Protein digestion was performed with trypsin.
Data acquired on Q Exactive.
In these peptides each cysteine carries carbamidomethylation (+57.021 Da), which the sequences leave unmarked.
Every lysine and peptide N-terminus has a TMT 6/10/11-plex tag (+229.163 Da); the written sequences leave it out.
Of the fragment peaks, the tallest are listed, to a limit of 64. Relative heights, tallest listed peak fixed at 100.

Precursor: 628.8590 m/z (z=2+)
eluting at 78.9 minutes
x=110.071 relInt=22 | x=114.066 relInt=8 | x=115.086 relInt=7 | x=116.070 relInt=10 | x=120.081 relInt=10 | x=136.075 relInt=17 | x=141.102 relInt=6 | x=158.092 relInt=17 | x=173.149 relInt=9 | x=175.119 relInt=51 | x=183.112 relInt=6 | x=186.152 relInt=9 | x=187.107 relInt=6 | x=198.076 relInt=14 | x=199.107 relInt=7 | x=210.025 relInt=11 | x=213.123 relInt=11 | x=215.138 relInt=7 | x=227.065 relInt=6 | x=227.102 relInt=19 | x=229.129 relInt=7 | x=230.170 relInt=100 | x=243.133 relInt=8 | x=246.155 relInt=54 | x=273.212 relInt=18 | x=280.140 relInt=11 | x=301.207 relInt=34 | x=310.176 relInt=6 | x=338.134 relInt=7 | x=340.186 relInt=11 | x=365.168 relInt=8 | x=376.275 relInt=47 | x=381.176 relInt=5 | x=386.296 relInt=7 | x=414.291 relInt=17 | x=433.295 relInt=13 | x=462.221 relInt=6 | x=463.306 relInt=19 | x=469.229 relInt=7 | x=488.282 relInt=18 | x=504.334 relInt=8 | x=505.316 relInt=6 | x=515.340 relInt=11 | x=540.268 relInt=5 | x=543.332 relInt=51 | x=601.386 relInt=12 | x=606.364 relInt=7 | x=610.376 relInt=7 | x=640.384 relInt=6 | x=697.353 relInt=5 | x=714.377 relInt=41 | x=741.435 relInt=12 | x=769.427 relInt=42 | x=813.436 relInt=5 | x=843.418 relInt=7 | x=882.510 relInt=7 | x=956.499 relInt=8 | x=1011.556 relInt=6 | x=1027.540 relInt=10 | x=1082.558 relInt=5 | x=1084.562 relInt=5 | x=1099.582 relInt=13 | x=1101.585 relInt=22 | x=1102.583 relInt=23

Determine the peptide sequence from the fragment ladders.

The precursor m/z of 628.8590 at charge 2+ translates to a neutral mass of 1255.703 Da.

With water plus a proton (19.018) as the starting point, the y ladder from the C-terminus reads:
y1 175.119: +156.101 = R
y2 246.155: +71.036 = A
y4 488.282: +242.127 = possibly E + L/I
y6 714.377: +226.095 = possibly E + P
y7 843.418: +129.041 = E
y8 956.499: +113.081 = L/I
The last y ion falls 300.21 short of MH+, which corresponds to A with the terminal +229.16

Beginning at a proton (1.007), read the b ions from the N-terminus:
b1 301.207: +300.200 = A with the terminal +229.16
b2 414.291: +113.084 = L/I
b3 543.332: +129.041 = E
b4 640.384: +97.052 = P
b5 769.427: +129.043 = E
b6 882.510: +113.083 = L/I
b7 1011.556: +129.046 = E
From the final b ion to the full peptide (MH+, water subtracted): 227.14 = possibly A + R, or L/I + N, or Q + V

The matched peptide reads ALEPELEAR and has a calculated mass of 1255.698 Da. These steps cannot tell L from I.

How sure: near certain
Peak identities:
- 175.119: y1
- 246.155: y2
- 488.282: y4
- 714.377: y6
- 843.418: y7
- 956.499: y8
- 301.207: b1
- 414.291: b2
- 543.332: b3
- 640.384: b4
- 769.427: b5
- 882.510: b6
- 1011.556: b7
- 158.092: y1-NH3
- 229.129: y2-NH3
- 697.353: y6-NH3
- 273.212: a1
- 386.296: a2
- 515.340: a3
- 741.435: a5
- 199.107: internal EP-CO
- 215.138: internal LE-CO
- 227.102: internal EP
- 243.133: internal LE
- 340.186: internal LEP
- 469.229: internal LEPE
- 540.268: internal PELEA
- 230.170: whole tag